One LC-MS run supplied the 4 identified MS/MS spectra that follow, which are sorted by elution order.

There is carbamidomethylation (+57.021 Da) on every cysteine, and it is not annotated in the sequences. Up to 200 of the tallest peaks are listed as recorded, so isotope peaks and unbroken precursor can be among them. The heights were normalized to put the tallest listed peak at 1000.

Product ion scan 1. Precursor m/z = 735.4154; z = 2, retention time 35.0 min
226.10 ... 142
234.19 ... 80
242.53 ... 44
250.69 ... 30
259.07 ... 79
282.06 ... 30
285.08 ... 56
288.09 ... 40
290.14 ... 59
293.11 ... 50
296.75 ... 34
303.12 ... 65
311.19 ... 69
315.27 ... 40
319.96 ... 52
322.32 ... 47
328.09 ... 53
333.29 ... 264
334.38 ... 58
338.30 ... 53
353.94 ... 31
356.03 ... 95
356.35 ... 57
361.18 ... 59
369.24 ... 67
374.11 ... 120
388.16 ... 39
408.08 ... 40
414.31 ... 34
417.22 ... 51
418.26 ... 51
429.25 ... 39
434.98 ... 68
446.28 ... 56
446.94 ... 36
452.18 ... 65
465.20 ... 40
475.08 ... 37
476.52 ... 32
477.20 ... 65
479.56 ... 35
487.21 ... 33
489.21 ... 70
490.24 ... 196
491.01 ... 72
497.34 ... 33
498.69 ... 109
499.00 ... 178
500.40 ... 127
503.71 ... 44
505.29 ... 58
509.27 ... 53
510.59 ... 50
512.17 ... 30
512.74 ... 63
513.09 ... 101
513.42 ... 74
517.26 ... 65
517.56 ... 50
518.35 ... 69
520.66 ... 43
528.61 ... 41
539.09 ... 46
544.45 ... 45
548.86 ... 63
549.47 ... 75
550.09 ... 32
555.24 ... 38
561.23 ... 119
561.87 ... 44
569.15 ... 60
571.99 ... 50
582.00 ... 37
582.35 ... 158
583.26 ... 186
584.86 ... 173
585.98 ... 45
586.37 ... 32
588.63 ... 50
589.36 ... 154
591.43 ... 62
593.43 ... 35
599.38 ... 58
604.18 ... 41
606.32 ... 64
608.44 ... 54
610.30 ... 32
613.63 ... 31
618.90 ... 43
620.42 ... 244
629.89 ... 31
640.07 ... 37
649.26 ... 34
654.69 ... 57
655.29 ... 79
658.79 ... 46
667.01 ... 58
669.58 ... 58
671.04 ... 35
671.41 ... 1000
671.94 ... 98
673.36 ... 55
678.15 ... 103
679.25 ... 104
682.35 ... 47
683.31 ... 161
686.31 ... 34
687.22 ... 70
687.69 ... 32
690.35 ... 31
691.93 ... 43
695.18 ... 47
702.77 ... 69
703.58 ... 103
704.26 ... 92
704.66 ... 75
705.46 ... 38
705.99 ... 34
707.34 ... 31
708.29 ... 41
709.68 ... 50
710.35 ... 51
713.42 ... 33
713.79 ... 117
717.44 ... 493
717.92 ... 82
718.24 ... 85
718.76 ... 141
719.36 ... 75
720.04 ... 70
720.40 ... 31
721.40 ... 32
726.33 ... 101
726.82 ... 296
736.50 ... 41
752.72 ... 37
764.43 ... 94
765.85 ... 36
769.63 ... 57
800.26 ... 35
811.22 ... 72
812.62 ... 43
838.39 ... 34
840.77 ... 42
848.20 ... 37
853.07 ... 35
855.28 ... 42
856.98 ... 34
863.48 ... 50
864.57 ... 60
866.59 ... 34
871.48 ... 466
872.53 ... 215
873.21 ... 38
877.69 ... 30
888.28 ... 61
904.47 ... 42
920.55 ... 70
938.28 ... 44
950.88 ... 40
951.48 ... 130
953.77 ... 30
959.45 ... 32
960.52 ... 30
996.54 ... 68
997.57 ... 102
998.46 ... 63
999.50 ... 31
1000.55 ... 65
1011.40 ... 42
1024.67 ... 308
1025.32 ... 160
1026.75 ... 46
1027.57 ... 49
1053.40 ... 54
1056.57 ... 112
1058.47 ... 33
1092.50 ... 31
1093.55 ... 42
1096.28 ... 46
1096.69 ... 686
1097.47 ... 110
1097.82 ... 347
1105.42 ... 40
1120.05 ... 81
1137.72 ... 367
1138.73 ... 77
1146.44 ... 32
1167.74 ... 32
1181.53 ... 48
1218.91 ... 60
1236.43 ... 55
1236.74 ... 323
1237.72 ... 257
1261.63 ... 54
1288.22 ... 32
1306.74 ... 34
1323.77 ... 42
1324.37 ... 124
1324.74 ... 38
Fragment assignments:
234.19  y2
333.29  y3
446.28  y4
703.58  y7
871.48  y9
1096.69  y11
1167.74  y12
303.12  b4
374.11  b5
1024.67  b12
1137.72  b13
1236.74  b14
1323.77  b15
315.27  y3-H2O
582.35  b7-NH3
1306.74  b15-NH3
500.40  y5-NH3 or y10^2+
726.33  parent-H2O^2+
872.53  y9 iso1
1138.73  b13 iso1
1237.72  b14 iso1
Matches: {"SGGTAPKPASVAIVSK": "confident"}
Elemental formula: C64H112N18O21; Cleavages seen: 8 of 15; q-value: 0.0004; Source protein: Cilia- and flagella-associated protein 45 (AB1Y20_011796, A0AB34IJ60); Taxon: Prymnesium parvum; Measured neutral mass: 1468.816 Da

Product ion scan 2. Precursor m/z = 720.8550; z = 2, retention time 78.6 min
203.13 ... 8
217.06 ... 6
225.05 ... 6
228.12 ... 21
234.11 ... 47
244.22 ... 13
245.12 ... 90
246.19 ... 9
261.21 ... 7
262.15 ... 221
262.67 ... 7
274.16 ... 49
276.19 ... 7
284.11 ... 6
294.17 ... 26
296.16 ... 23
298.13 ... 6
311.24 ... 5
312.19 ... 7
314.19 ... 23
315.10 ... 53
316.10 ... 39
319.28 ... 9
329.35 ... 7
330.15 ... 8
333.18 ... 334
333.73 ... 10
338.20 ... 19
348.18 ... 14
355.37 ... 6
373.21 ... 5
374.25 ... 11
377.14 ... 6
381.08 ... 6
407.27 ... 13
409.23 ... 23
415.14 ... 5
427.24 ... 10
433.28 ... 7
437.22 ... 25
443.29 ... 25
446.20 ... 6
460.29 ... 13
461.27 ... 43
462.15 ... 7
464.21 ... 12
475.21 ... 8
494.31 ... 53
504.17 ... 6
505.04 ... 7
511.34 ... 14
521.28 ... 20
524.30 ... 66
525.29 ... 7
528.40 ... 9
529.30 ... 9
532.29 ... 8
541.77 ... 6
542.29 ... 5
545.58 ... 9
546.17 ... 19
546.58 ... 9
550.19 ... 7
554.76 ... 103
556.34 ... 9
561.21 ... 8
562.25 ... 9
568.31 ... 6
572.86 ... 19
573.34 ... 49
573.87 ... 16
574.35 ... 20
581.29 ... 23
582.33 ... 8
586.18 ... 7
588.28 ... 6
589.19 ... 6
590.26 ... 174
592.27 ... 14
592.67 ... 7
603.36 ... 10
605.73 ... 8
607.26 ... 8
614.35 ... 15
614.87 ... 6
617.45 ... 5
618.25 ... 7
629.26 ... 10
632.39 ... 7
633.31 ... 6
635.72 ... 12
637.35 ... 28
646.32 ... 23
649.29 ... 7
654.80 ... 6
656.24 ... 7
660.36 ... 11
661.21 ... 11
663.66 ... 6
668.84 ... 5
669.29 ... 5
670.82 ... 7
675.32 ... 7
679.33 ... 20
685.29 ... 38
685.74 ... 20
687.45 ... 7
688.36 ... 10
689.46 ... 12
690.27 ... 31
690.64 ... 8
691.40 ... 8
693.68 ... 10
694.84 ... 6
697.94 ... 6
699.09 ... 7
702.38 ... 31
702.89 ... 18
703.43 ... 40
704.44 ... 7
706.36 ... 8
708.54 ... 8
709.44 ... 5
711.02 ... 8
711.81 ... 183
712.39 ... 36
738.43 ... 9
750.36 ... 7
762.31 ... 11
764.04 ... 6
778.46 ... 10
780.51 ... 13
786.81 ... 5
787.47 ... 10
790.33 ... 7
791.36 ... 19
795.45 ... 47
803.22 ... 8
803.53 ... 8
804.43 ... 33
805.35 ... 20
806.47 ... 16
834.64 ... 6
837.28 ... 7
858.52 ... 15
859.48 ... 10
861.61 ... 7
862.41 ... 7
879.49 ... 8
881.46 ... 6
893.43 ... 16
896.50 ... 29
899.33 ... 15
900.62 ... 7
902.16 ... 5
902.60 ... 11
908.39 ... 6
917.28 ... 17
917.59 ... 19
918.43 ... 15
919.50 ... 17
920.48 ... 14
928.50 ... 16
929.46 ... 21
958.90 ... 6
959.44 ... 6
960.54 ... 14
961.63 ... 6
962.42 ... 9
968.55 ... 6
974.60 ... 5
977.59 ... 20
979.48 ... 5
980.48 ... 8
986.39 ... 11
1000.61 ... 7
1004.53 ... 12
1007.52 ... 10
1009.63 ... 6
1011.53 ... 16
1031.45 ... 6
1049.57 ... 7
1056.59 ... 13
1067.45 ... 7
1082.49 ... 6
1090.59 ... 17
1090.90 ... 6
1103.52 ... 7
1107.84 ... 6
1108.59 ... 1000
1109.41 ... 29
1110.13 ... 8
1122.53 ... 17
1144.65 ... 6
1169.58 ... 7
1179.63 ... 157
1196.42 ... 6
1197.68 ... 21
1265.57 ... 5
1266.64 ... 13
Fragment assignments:
437.22  y3
524.30  y4
637.35  y5
795.45  y7
896.50  y8
1108.59  y10
554.76  y10^2+
1179.63  y11
590.26  y11^2+
262.15  b2
333.18  b3
646.32  b6
703.43  b7
804.43  b8
581.29  y11-H2O^2+
245.12  b2-NH3
315.10  b3-H2O
685.29  b7-H2O
234.11  a2
711.81  parent-H2O^2+
525.29  y4 iso1
704.44  b7 iso1
805.35  b8 iso1
1109.41  y10 iso1
Matches: {"NFAPDTGTLSVYR": "confident"}
Elemental formula: C64H97N17O21; Cleavages seen: 8 of 12; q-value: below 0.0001; Source protein: pyruvate carboxylase (AB1Y20_022075, A0AB34JG84); Taxon: Prymnesium parvum; Measured neutral mass: 1439.695 Da

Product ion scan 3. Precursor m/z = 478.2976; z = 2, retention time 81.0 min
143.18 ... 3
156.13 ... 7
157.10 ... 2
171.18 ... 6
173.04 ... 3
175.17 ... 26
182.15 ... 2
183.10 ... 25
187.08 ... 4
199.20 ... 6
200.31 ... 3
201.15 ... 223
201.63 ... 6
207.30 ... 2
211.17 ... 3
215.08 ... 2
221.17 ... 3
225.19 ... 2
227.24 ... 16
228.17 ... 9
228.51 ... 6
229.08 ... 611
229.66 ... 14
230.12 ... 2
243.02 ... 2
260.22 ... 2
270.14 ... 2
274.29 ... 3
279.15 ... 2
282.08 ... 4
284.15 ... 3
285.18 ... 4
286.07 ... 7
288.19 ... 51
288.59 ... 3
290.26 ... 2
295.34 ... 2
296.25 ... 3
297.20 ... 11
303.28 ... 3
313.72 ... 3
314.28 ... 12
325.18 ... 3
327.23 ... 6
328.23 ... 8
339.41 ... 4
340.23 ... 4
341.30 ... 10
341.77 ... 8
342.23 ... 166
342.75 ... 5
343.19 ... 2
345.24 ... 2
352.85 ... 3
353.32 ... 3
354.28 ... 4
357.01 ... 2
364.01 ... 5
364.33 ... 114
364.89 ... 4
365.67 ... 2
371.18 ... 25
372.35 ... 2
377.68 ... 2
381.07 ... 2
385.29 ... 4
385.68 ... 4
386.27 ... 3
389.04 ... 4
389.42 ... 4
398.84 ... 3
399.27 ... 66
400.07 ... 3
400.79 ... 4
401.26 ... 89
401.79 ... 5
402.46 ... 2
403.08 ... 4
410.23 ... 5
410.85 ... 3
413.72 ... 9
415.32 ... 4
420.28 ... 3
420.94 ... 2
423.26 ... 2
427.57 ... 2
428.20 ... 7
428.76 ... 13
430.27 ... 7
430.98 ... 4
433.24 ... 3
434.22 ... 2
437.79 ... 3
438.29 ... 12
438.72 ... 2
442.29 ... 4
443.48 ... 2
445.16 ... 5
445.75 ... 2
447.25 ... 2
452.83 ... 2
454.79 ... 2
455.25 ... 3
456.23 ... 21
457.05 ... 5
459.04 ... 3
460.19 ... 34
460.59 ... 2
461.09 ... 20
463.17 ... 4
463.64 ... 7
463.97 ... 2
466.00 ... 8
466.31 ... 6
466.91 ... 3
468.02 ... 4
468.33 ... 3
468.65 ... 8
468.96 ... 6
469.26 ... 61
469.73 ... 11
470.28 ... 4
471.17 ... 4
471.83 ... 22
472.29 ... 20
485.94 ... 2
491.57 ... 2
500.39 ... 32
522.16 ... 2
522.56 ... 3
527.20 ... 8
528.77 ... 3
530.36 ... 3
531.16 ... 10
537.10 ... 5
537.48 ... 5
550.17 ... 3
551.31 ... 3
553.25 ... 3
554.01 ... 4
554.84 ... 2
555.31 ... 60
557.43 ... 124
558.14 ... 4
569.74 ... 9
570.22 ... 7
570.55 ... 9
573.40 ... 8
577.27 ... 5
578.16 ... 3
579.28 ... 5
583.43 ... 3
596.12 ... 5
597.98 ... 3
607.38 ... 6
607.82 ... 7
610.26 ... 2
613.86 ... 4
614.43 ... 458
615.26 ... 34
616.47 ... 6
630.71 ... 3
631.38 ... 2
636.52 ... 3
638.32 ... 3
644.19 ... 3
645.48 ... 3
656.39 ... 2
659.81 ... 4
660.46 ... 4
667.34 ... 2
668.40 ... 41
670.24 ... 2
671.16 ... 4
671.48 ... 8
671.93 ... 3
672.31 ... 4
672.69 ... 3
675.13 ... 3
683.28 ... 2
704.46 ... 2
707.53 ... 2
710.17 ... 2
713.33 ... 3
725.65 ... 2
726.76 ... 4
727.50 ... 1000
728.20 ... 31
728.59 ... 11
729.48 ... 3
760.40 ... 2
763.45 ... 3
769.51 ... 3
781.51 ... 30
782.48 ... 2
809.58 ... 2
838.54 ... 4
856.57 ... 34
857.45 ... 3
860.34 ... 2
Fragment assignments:
175.17  y1
288.19  y2
401.26  y3
500.39  y4
557.43  y5
614.43  y6
727.50  y7
364.33  y7^2+
856.57  y8
229.08  b2
342.23  b3
399.27  b4
456.23  b5
555.31  b6
668.40  b7
781.51  b8
201.15  a2
371.18  a4
469.26  parent-H2O^2+
400.07  b4 iso1
457.05  b5 iso1
615.26  y6 iso1
782.48  b8 iso1
857.45  y8 iso1
Matches: {"VEIGGVLLR": "confident"}
Elemental formula: C43H78N12O12; Cleavages seen: 8 of 8; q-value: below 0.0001; Source protein: Uncharacterized protein (AB1Y20_010715, A0AB34ISY0); Taxon: Prymnesium parvum; Measured neutral mass: 954.581 Da

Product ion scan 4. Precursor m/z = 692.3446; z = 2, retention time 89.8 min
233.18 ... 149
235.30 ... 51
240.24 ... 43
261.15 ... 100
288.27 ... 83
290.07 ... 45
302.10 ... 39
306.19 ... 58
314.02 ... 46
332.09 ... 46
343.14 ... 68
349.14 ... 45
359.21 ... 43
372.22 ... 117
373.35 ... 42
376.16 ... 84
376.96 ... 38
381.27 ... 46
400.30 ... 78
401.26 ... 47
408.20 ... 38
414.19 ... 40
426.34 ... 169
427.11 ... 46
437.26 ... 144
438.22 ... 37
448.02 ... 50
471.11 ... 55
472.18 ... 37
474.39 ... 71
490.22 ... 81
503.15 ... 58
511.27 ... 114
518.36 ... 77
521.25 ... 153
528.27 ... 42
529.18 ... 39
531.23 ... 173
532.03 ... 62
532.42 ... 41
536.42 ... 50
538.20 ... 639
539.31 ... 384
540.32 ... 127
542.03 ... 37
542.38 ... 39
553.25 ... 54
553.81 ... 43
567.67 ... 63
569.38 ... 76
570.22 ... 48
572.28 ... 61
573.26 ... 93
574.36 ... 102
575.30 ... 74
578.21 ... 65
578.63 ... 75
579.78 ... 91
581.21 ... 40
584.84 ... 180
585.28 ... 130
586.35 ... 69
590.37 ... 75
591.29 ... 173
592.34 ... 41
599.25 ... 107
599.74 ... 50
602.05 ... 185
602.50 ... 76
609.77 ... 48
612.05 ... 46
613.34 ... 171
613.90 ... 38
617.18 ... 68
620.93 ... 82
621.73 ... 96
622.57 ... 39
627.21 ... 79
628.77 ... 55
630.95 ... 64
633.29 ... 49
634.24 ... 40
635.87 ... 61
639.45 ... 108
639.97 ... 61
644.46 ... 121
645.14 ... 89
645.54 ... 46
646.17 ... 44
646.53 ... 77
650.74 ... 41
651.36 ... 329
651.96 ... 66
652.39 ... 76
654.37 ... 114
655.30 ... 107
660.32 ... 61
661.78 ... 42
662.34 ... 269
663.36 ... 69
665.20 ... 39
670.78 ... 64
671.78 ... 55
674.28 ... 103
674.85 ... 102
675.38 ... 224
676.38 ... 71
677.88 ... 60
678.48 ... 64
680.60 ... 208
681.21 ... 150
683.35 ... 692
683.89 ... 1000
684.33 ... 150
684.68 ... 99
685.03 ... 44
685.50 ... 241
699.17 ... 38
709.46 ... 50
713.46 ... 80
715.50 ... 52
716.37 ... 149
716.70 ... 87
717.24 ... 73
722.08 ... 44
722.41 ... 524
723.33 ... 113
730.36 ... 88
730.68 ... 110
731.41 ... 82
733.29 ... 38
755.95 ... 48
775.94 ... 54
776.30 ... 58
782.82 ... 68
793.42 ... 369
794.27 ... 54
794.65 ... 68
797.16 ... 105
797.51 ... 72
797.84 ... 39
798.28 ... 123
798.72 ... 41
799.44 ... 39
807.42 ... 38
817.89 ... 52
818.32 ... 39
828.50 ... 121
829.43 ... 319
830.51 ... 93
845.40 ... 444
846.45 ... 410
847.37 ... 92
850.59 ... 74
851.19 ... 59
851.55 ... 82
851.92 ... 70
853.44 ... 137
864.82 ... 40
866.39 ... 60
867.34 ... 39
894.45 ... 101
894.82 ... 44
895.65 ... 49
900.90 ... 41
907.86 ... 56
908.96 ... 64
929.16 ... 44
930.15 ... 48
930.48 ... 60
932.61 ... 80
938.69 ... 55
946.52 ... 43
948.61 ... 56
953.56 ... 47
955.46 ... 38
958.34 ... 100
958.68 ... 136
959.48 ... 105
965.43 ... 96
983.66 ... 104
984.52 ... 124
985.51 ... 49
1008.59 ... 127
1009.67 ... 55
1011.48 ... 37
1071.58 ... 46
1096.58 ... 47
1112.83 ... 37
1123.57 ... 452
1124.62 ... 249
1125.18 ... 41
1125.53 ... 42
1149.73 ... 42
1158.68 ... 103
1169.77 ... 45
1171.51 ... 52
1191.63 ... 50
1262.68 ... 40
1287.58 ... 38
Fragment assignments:
290.07  y2
437.26  y3
538.20  y4
651.36  y5
722.41  y6
793.42  y7
894.45  y8
1008.59  y9
1123.57  y10
261.15  b2
376.16  b3
490.22  b4
591.29  b5
662.34  b6
733.29  b7
521.25  y4-NH3
573.26  b5-H2O
716.37  b7-NH3
828.50  b8-H2O
829.43  b8-NH3
930.48  b9-NH3
233.18  a2
683.35  parent-H2O^2+
438.22  y3 iso1
592.34  b5 iso1
663.36  b6 iso1
723.33  y6 iso1
794.27  y7 iso1
830.51  b8-NH3 iso1
1009.67  y9 iso1
1124.62  y10 iso1
Matches: {"LFDNTAALTFDR": "confident"}
Elemental formula: C62H94N16O20; Cleavages seen: 9 of 11; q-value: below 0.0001; Source protein: Dynein-1, subspecies f (AB1Y20_002408, A0AB34JBM8); Taxon: Prymnesium parvum; Measured neutral mass: 1382.675 Da

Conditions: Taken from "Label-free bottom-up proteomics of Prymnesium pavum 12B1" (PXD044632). Taxonomy: Prymnesium parvum. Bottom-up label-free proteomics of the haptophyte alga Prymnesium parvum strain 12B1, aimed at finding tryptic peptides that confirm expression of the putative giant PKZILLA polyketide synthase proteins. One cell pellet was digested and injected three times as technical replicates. Sample conditions: strain: 12B1; material: lyophilized cell pellet; extract: tryptic peptides (urea/SDS lysate). For digestion, trypsin was used. The measurements used Orbitrap Fusion as the mass spectrometer and CID for fragmentation. Fragment m/z values are accurate only to about 0.5.